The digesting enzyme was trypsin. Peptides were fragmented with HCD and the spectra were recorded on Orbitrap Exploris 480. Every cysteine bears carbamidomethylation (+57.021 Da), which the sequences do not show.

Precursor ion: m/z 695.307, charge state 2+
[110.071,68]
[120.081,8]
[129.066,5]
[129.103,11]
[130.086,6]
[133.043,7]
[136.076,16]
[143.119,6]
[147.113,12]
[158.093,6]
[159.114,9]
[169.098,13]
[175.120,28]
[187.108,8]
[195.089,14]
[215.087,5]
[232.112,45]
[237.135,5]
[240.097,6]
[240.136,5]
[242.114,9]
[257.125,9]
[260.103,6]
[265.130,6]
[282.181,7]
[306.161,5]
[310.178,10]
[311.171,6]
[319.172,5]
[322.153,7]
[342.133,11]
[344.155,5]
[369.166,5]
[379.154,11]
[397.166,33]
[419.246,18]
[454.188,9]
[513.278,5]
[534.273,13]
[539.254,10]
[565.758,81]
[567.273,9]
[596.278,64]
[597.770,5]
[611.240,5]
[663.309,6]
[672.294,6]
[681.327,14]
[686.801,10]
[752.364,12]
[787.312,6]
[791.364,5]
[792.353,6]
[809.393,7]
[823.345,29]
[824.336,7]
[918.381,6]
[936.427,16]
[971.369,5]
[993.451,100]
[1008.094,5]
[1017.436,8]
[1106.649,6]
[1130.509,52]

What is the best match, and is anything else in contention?
CVHGICEDLMR
Reliability: secure
Other candidates: -

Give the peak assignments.
110.071 [imm(H)], 133.043 [a1], 158.093 [y1-NH3], 175.120 [y1], 195.089 [int HG], 232.112 [a2], 237.135 [int VH], 260.103 [b2], 306.161 [y2], 369.166 [a3], 379.154 [b3-H2O], 397.166 [b3], 419.246 [y3], 454.188 [b4], 534.273 [y4], 565.758 [y9(2+)], 567.273 [b5], 663.309 [y5], 686.801 [p-NH3(2+)], 823.345 [y6], 936.427 [y7], 971.369 [b8], 993.451 [y8], 1130.509 [y9]